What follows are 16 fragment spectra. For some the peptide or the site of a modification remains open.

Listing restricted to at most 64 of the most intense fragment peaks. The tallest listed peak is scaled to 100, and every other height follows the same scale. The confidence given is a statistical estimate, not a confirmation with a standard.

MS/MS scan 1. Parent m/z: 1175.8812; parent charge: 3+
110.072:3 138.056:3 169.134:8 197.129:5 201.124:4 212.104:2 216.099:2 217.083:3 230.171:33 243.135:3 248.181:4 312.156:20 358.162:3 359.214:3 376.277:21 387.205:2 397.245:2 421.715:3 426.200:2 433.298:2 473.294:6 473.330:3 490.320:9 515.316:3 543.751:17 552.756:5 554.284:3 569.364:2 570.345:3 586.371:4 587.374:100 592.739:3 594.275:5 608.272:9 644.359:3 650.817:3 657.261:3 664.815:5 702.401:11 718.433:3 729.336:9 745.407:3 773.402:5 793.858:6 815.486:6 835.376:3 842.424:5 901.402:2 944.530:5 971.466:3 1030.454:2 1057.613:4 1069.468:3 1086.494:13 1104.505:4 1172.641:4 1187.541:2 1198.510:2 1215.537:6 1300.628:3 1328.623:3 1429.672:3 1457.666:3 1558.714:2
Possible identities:
1) [+229.1629]-EREES[+79.9663]EDELEETNGSNPVDIEIDPNK[+229.1629] | 0.99
Molecular formula: C137[13C]8H232N35[15N]2O62P | Calculated mass: 3524.6085 Da | Precursor mass error: +3.8 ppm | Share of listed intensity explained: 84% | Cleavages seen: 14 of 25
Ions assigned:
ion	m/z
internal PV-CO	169.134
internal PV	197.129
internal NP	212.104
internal TN	216.099
intact tag	230.171
internal EL	243.135
internal PVD	312.156
internal DEL	358.162
b1	359.214
y1	376.277
b4^2+	387.205
b5-H3PO4^2+	421.715
internal NPVD	426.200
y2-NH3	473.294
y2	490.320
b2	515.316
b7-H3PO4^2+	543.751
internal PVDIE	554.284
y3-H2O	569.364
y3-NH3	570.345
y3	587.374
b7^2+	592.739
b8-H3PO4^2+	608.272
b3	644.359
b8^2+	657.261
b9-H3PO4^2+	664.815
y4	702.401
b10-H3PO4^2+	729.336
a4	745.407
b4	773.402
b11-H3PO4^2+	793.858
y5	815.486
b5-H3PO4	842.424
b13-H3PO4^2+	901.402
y6	944.530
b6-H3PO4	971.466
b16-H3PO4^2+	1030.454
y7	1057.613
b7-H3PO4	1086.494
y8	1172.641
b8-H3PO4	1215.537
b9-H3PO4	1328.623
b10-H3PO4	1457.666

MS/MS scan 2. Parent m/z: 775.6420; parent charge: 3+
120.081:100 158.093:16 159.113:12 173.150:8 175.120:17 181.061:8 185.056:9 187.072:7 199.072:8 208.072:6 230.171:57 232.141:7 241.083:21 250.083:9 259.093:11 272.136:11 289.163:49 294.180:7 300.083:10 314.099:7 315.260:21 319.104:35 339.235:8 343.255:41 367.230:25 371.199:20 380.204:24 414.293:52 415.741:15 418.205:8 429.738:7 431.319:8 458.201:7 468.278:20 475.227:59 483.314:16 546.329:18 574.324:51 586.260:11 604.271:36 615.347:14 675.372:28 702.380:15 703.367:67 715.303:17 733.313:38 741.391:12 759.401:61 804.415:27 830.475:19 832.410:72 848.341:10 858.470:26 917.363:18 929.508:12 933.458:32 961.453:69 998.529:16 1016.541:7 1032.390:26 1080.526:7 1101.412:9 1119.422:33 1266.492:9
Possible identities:
1) [+229.1629]-IAC[+57.0215]EEEFSDS[+79.9663]DEEGEGGR | 0.98
Molecular formula: C87[13C]4H139N23[15N]O43PS | Calculated mass: 2323.8991 Da | Precursor mass error: +2.2 ppm | Share of listed intensity explained: 69% | Cleavages seen: 14 of 17
Ions assigned:
ion	m/z
imm F	120.081
y1-NH3	158.093
y1	175.120
internal EG	187.072
intact tag	230.171
y2	232.141
internal EE-H2O	241.083
internal EE	259.093
y3-NH3	272.136
y3	289.163
a1	315.260
b1	343.255
b2	414.293
y4	418.205
y5-NH3	458.201
y5	475.227
a3	546.329
b3	574.324
y6-H2O	586.260
y6	604.271
a4	675.372
b4	703.367
y7-H2O	715.303
y7	733.313
a5	804.415
b5	832.410
y8	848.341
y9-H3PO4	917.363
a6	933.458
b6	961.453
y10-H3PO4	1032.390
y11-H3PO4	1119.422
y12-H3PO4	1266.492

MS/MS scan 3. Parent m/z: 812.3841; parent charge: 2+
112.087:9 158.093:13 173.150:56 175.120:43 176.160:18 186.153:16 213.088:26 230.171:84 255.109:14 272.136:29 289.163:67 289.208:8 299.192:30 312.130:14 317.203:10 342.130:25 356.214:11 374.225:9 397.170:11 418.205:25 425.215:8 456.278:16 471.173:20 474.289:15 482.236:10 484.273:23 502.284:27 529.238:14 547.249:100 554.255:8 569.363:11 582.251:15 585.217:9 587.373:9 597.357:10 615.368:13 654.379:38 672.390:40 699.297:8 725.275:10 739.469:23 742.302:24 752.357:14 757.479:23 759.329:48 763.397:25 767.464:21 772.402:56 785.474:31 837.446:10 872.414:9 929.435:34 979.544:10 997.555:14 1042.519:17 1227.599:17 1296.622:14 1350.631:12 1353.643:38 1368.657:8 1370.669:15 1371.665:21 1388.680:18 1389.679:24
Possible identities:
1) [+229.1629]-S[+79.9663]GQLGLPDEENR | 0.99
Molecular formula: C61[13C]4H108N18[15N]O27P | Calculated mass: 1622.7504 Da | Precursor mass error: +2.0 ppm | Share of listed intensity explained: 55% | Cleavages seen: 9 of 11
Ions assigned:
ion	m/z
imm R-NH3	112.087
y1-NH3	158.093
y1	175.120
internal PD	213.088
intact tag	230.171
y2-NH3	272.136
y2	289.163
internal PDE	342.130
b2-H3PO4	356.214
b1	397.170
y3	418.205
internal PDEE	471.173
b3-H3PO4	484.273
y4-H2O	529.238
y4	547.249
a3	554.255
b3	582.251
internal PDEEN	585.217
b4-H3PO4	597.357
b5-H3PO4	654.379
y6-NH3	742.302
b5	752.357
y6	759.329
precursor-H3PO4^2+	763.397
b6-H3PO4	767.464
y7	872.414
y8	929.435
b8-H3PO4	979.544
y9	1042.519
y11	1227.599

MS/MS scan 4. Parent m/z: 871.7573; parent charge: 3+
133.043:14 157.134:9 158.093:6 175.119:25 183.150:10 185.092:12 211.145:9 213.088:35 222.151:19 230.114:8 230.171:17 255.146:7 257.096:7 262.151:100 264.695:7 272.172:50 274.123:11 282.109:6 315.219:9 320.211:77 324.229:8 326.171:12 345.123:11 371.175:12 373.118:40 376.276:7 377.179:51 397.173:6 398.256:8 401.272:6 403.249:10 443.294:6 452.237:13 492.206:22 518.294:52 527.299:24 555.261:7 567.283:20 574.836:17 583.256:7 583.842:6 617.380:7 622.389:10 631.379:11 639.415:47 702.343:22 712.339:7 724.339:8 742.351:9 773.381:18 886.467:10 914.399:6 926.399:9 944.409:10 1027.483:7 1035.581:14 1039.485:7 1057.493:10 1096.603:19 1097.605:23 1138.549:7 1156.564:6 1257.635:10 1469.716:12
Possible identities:
1) [+229.1629]-GRLT[+79.9663]PSPDIIVLSDNEASS[+79.9663]PR | 0.85
2) [+229.1629]-GRLT[+79.9663]PSPDIIVLSDNEAS[+79.9663]SPR | 0.05
Molecular formula: C102[13C]4H180N29[15N]O42P2 | Calculated mass: 2612.2451 Da | Precursor mass error: +1.9 ppm | Share of listed intensity explained: 41% | Cleavages seen: 4 of 20
Ions assigned, assuming the first:
ion	m/z
y1-NH3	158.093
y1	175.119
b2^2+	222.151
intact tag	230.171
y2-NH3	255.146
y2	272.172
b4-H3PO4^2+	320.211
internal PDI	326.171
internal PSPD	397.173
b2	443.294
b6-H2O^2+	452.237
b8-H3PO4^2+	518.294
b8^2+	567.283
b9-H3PO4^2+	574.836
b10-H3PO4^2+	631.379
b4-H3PO4	639.415
y19^3+	724.339
y7-H3PO4	742.351
y9-H3PO4	944.409
b8-H3PO4	1035.581
y10-H3PO4	1057.493
y11-H3PO4	1156.564

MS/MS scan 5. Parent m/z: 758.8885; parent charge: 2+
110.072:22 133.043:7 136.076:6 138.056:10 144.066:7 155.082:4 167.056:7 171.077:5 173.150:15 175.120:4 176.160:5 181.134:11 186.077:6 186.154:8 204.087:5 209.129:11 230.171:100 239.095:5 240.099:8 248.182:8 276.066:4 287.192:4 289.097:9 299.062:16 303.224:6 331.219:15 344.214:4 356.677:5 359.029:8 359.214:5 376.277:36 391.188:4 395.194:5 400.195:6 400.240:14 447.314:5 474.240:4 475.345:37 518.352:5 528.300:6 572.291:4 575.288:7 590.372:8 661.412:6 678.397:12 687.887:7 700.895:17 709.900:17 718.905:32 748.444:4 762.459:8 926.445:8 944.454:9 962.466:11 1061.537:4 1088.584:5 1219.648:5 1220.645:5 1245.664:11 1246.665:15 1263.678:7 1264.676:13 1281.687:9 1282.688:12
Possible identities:
1) [+229.1629]-TS[+79.9663]QETADVK[+229.1629] | 0.98
Molecular formula: C55[13C]8H108N13[15N]2O25P | Calculated mass: 1515.7587 Da | Precursor mass error: +2.4 ppm | Share of listed intensity explained: 39% | Cleavages seen: 6 of 8
Ions assigned:
ion	m/z
intact tag	230.171
a1	303.224
b1	331.219
y1	376.277
b2-H3PO4	400.240
y2	475.345
b3-H3PO4	528.300
y3	590.372
y4	661.412
precursor-H3PO4^2+	709.900
y5	762.459
b7-H3PO4	944.454
y8-H3PO4	1088.584

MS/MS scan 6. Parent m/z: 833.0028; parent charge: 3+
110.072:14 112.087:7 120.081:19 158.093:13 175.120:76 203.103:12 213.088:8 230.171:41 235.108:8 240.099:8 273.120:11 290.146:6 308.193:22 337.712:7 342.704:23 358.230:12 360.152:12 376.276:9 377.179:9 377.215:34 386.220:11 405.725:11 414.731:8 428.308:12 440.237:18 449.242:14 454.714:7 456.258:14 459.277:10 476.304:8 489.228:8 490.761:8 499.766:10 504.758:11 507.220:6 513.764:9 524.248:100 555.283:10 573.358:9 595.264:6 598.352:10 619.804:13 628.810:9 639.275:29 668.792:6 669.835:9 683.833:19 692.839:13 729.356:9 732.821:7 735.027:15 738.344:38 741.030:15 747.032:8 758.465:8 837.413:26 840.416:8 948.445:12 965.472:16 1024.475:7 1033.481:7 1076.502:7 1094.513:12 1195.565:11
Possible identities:
1) [+229.1629]-QTRS[+79.9663]S[+79.9663]GS[+79.9663]ETEQVVDFSDR | 0.65
2) [+229.1629]-QTRS[+79.9663]SGS[+79.9663]ET[+79.9663]EQVVDFSDR | 0.20
Ions assigned, assuming the first:
ion	m/z
imm R-NH3	112.087
imm F	120.081
y1-NH3	158.093
y1	175.120
intact tag	230.171
internal FS	235.108
y2-NH3	273.120
y2	290.146
b3^2+	308.193
b4-H3PO4^2+	342.704
b1	358.230
y3-NH3	360.152
y3	377.179
b6-H3PO4^2+	454.714
b2	459.277
y4-NH3	507.220
y4	524.248
b3-NH3	598.352
y5	639.275
y6	738.344
y7	837.413
y8-NH3	948.445
y8	965.472
y9-H2O	1076.502
y9	1094.513
y10	1195.565

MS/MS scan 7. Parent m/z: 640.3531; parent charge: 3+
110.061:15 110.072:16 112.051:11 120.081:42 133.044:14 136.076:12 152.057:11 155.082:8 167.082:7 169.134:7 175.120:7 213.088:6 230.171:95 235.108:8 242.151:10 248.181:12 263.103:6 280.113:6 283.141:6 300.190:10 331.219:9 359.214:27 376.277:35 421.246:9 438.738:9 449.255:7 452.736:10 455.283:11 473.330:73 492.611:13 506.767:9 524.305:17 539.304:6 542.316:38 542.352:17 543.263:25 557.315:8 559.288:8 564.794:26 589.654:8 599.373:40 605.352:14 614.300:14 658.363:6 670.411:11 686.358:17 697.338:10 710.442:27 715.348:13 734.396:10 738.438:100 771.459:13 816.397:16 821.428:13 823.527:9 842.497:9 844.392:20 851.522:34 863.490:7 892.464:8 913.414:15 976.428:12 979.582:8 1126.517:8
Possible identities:
1) [+229.1629]-PQSPVIQATAGS[+79.9663]PK[+229.1629] | 0.99
Molecular formula: C76[13C]8H142N19[15N]2O27P | Calculated mass: 1918.0331 Da | Precursor mass error: +2.3 ppm | Share of listed intensity explained: 49% | Cleavages seen: 7 of 13
Ions assigned:
ion	m/z
intact tag	230.171
y4-H3PO4^2+	300.190
y1	376.277
b2	455.283
y2	473.330
b3-H2O	524.305
b3	542.316
y3-H3PO4	542.352
y4-H3PO4	599.373
y5-H3PO4	670.411
a5	710.442
b5	738.438
y6-H3PO4	771.459
a6	823.527
y7-H3PO4	842.497
b6	851.522
b7	979.582

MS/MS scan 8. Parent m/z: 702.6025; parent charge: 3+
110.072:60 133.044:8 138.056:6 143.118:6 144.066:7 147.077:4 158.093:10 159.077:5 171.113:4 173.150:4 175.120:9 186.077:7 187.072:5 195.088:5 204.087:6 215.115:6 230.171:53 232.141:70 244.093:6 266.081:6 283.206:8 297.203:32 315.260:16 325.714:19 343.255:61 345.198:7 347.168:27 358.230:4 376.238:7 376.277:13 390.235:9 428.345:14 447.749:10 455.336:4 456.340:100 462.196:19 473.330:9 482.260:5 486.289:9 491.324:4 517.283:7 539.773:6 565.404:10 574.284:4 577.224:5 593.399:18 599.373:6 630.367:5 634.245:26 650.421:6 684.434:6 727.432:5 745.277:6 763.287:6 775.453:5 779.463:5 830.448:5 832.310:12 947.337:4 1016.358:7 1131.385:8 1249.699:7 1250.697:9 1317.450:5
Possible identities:
1) [+229.1629]-LIHGEDS[+79.9663]DS[+79.9663]EGDDDGR | 0.99
Molecular formula: C74[13C]4H123N22[15N]O41P2 | Calculated mass: 2104.7827 Da | Precursor mass error: +1.4 ppm | Share of listed intensity explained: 76% | Cleavages seen: 13 of 15
Ions assigned:
ion	m/z
imm H	110.072
y1-NH3	158.093
internal GE-CO	159.077
y1	175.120
internal GE	187.072
internal HG	195.088
y2-NH3	215.115
intact tag	230.171
y2	232.141
b3^2+	297.203
a1	315.260
b4^2+	325.714
b1	343.255
y3	347.168
b5^2+	390.235
a2	428.345
b6^2+	447.749
b2	456.340
y4	462.196
b7-H3PO4^2+	482.260
b8-H3PO4^2+	539.773
a3	565.404
y5	577.224
b3	593.399
y6	634.245
b4	650.421
y7-H2O	745.277
y7	763.287
b5	779.463
y8-H3PO4	832.310
y9-H3PO4	947.337

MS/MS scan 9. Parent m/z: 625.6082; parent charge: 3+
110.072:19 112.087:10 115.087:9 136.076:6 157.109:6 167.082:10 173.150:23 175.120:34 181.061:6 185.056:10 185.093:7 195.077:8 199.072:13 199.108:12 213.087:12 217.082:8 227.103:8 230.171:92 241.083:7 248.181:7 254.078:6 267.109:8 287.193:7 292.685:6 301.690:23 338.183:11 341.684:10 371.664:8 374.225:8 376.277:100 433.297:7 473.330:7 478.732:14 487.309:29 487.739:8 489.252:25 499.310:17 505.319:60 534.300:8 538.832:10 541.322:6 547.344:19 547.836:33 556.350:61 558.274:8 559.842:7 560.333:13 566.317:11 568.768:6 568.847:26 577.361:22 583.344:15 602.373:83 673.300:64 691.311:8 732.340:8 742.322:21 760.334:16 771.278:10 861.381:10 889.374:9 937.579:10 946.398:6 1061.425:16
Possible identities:
1) [+229.1629]-GSDS[+79.9663]DSEGDNPEK[+229.1629] | 0.70
2) [+229.1629]-GSDSDS[+79.9663]EGDNPEK[+229.1629] | 0.30
Ions assigned, assuming the first:
ion	m/z
internal SE-H2O	199.072
internal PE-CO	199.108
internal SE	217.082
internal PE	227.103
intact tag	230.171
b1	287.193
y3-H2O^2+	292.685
y3^2+	301.690
b2	374.225
y1	376.277
y2-H2O	487.309
b3	489.252
y2	505.319
b4-H3PO4	558.274
y3	602.373
b5-H3PO4	673.300
b6-H3PO4	760.334
b5	771.278
b7-H3PO4	889.374
b8-H3PO4	946.398
b9-H3PO4	1061.425

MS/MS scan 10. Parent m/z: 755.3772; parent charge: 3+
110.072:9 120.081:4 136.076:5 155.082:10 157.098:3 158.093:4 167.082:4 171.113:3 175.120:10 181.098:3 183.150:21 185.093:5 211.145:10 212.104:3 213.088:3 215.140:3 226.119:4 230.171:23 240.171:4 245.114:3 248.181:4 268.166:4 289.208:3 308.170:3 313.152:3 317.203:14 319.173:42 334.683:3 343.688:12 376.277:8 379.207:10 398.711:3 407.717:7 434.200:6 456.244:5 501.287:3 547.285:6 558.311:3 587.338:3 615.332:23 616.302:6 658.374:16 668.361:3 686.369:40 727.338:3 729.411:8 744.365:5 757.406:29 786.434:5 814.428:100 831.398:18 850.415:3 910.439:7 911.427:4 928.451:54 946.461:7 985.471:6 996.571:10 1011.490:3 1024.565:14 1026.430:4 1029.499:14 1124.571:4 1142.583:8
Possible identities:
1) [+229.1629]-SPSGGAAGPLLTPSQS[+79.9663]LDGSR | 0.95
Molecular formula: C89[13C]4H156N26[15N]O36P | Calculated mass: 2263.1048 Da | Precursor mass error: +2.2 ppm | Share of listed intensity explained: 81% | Cleavages seen: 13 of 20
Ions assigned:
ion	m/z
internal GP	155.082
internal PS-CO	157.098
y1-NH3	158.093
internal PS-H2O	167.082
y1	175.120
internal PL-CO	183.150
internal PS	185.093
internal PL	211.145
internal LT	215.140
internal AGP	226.119
intact tag	230.171
internal GPL	268.166
a1	289.208
internal PSQ	313.152
b1	317.203
y3	319.173
y4	434.200
b3	501.287
y5	547.285
b4	558.311
a5	587.338
b5	615.332
y6-H3PO4	616.302
a6	658.374
b6-H2O	668.361
b6	686.369
a7	729.411
y7-H3PO4	744.365
b7	757.406
a8	786.434
b8	814.428
y8-H3PO4	831.398
y9-H3PO4	928.451
a10	996.571
b10	1024.565
y9	1026.430
y10-H3PO4	1029.499
y11-H3PO4	1142.583

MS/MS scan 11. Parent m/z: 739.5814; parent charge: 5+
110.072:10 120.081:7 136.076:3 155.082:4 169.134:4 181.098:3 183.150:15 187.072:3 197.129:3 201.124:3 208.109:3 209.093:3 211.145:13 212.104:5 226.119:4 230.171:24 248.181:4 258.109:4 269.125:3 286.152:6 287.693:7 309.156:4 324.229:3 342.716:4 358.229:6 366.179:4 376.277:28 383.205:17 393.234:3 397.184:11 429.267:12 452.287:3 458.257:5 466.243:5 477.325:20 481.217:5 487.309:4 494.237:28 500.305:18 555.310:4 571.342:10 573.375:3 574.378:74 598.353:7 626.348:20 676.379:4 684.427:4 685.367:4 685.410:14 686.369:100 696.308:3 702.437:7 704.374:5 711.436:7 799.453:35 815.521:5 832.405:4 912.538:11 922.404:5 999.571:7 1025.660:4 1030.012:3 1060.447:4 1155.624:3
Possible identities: unknown

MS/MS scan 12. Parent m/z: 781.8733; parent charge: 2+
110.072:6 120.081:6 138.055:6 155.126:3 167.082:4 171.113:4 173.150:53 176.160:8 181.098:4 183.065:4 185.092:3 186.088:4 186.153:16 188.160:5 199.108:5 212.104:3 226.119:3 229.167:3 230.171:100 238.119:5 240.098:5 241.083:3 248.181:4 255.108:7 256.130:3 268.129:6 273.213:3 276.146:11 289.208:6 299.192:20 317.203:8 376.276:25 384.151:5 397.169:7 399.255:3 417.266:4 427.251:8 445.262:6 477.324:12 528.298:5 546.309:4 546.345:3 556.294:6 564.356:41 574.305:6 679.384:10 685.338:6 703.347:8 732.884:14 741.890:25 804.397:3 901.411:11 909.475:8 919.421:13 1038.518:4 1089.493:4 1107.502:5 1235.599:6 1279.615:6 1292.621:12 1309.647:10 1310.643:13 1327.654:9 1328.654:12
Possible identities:
1) [+229.1629]-S[+79.9663]QEETDSTK[+229.1629] | 0.80
2) [+229.1629]-SQEET[+79.9663]DSTK[+229.1629] | 0.20
Ions assigned, assuming the first:
ion	m/z
intact tag	230.171
y1	376.276
b1	397.169
b2-H3PO4	427.251
y2	477.324
y3-H2O	546.345
b3-H3PO4	556.294
y3	564.356
y4	679.384
b4-H3PO4	685.338
precursor-H3PO4^2+	732.884
b6-H3PO4	901.411
y6	909.475
y7	1038.518
b8-H3PO4	1089.493

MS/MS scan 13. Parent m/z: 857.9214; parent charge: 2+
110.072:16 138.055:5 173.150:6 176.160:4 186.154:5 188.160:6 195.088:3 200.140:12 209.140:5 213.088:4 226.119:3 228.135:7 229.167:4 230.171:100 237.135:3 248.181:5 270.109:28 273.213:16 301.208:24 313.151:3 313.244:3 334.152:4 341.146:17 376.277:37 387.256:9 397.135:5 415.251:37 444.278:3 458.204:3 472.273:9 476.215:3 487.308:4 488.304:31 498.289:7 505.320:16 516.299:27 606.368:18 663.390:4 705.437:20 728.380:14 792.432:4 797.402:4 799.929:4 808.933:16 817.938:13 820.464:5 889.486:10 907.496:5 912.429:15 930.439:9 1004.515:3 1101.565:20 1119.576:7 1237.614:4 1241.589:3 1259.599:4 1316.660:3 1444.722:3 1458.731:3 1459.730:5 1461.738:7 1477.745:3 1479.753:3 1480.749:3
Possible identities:
1) [+229.1629]-ANTPDS[+79.9663]DVTEK[+229.1629] | 0.98
Molecular formula: C63[13C]8H118N15[15N]2O29P | Calculated mass: 1713.8228 Da | Precursor mass error: +3.2 ppm | Share of listed intensity explained: 65% | Cleavages seen: 9 of 10
Ions assigned:
ion	m/z
internal PD	213.088
intact tag	230.171
a1	273.213
b1	301.208
internal NTP	313.151
y1	376.277
a2	387.256
b2	415.251
y2-H2O	487.308
a3	488.304
b3-H2O	498.289
y2	505.320
b3	516.299
y3	606.368
y4	705.437
b5	728.380
b6-H3PO4	797.402
precursor-H3PO4^2+	808.933
y5	820.464
y6-H3PO4	889.486
b7-H3PO4	912.429
y7-H3PO4	1004.515
y8-H3PO4	1101.565
b10-H3PO4	1241.589
y10-H3PO4	1316.660

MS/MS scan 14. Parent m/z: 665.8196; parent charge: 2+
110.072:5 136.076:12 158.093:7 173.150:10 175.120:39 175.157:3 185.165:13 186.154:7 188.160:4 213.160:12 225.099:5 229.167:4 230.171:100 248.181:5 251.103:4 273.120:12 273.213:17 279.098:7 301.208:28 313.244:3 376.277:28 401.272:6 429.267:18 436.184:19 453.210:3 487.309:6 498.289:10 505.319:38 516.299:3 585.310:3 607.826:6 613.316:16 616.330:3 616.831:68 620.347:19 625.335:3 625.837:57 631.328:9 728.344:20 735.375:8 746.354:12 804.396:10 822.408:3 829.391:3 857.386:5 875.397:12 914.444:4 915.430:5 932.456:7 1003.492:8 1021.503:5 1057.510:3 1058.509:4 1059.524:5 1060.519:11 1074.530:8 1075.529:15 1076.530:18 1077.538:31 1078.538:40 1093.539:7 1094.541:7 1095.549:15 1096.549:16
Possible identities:
1) [+229.1629]-AQS[+79.9663]DDEK[+229.1629] | 0.99
Molecular formula: C46[13C]8H90N11[15N]2O23P | Calculated mass: 1329.6219 Da | Precursor mass error: +2.0 ppm | Share of listed intensity explained: 45% | Cleavages seen: 6 of 6
Ions assigned:
ion	m/z
intact tag	230.171
a1	273.213
b1	301.208
y1	376.277
a2	401.272
b2	429.267
y2-H2O	487.309
b3-H3PO4	498.289
y2	505.319
b4-H3PO4	613.316
precursor-H3PO4^2+	616.831
y3	620.347
b5-H3PO4	728.344
y4	735.375
y5-H3PO4	804.396
b6-H3PO4	857.386
y6-H3PO4	932.456

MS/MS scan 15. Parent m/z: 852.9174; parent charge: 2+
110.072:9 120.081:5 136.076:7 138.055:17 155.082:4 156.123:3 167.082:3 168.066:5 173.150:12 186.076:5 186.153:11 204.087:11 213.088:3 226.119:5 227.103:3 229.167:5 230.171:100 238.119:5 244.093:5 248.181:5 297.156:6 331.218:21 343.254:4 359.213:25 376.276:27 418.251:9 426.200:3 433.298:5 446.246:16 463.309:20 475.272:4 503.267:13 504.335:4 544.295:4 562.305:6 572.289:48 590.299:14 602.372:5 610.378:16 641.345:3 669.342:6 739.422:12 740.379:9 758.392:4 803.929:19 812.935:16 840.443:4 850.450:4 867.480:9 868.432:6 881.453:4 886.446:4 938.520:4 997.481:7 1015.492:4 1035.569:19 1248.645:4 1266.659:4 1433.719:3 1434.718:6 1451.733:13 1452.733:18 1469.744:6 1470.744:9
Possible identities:
1) [+229.1629]-ESGS[+79.9663]PAQEFSK[+229.1629] | 0.99
Molecular formula: C65[13C]8H116N15[15N]2O27P | Calculated mass: 1703.8173 Da | Precursor mass error: +1.7 ppm | Share of listed intensity explained: 61% | Cleavages seen: 10 of 10
Ions assigned:
ion	m/z
imm F	120.081
intact tag	230.171
internal PAQ	297.156
a1	331.218
b1	359.213
y1	376.276
a2	418.251
internal PAQE	426.200
b2	446.246
y2	463.309
a3	475.272
b3	503.267
b4-H3PO4	572.289
y3	610.378
b5-H3PO4	669.342
y4	739.422
b6-H3PO4	740.379
precursor-H3PO4^2+	803.929
y5-NH3	850.450
y5	867.480
b7-H3PO4	868.432
y6	938.520
b8-H3PO4	997.481
y7	1035.569
y10-H3PO4	1248.645

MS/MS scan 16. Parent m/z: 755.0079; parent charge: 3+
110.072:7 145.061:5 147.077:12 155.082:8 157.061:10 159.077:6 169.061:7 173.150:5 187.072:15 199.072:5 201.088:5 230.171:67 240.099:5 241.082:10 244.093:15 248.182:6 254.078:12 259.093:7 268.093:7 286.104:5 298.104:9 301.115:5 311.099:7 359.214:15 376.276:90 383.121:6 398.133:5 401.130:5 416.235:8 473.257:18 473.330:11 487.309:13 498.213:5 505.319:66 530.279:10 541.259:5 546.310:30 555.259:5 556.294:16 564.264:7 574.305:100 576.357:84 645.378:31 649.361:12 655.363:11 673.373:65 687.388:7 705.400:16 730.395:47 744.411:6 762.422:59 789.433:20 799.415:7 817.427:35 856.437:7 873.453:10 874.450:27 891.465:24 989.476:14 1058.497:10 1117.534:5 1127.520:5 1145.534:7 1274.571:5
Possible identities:
1) [+229.1629]-EGGTVGSGDS[+79.9663]SEEGEAEK[+229.1629] | 0.60
2) [+229.1629]-EGGTVGSGDSS[+79.9663]EEGEAEK[+229.1629] | 0.40
Ions assigned, assuming the first:
ion	m/z
internal GS	145.061
internal GT	159.077
internal EG-H2O	169.061
internal EG	187.072
internal EA	201.088
intact tag	230.171
internal EE-H2O	241.082
internal EE	259.093
b1	359.214
y1	376.276
b2	416.235
b3	473.257
y2-H2O	487.309
y2	505.319
a4	546.310
b4-H2O	556.294
b4	574.305
y3	576.357
a5	645.378
b5-H2O	655.363
b5	673.373
y4-H2O	687.388
y4	705.400
b6	730.395
y5-H2O	744.411
y5	762.422
a7	789.433
b7-H2O	799.415
b7	817.427
b8-H2O	856.437
y6-H2O	873.453
b8	874.450
y6	891.465
b9	989.476
b10-H3PO4	1058.497
b11-H3PO4	1145.534

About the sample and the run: The analysed material came from Mus musculus. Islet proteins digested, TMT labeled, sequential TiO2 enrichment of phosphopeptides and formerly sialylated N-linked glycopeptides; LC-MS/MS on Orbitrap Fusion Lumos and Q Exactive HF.